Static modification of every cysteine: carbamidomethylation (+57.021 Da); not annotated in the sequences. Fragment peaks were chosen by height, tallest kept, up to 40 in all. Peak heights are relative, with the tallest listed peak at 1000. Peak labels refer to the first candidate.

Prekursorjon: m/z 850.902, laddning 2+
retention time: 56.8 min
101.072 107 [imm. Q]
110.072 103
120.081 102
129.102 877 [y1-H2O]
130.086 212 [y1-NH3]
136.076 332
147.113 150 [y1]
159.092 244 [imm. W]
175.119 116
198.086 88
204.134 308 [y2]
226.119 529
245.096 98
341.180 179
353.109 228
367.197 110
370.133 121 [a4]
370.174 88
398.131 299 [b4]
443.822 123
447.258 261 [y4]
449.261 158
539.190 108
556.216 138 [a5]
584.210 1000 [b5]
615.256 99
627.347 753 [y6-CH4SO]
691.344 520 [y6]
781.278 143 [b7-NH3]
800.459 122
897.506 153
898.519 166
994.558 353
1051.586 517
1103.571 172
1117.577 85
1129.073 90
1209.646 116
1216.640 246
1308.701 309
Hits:
1) (-17.03)-QGDNWVDIVPM(+15.99)KDGK - 0.90
Elemental formula: C74H113N19O25S | Theoretical neutral mass: 1699.7876 Da | Bonds covered: 6 of 14 | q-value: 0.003 | Source protein: Flagellar filament outer layer protein FlaA (FUT82_03550, A0A0B7GV46) | Measured neutral mass: 1699.789 Da

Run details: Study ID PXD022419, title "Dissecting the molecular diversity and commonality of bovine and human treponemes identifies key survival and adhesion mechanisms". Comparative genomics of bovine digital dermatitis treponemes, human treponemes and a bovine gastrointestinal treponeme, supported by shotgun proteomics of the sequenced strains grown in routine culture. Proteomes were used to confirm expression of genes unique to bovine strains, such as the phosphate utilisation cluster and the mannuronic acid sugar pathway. Sample conditions: material: cell pellet. Peptides were generated by digestion with trypsin. Note that the instrument was Q Exactive.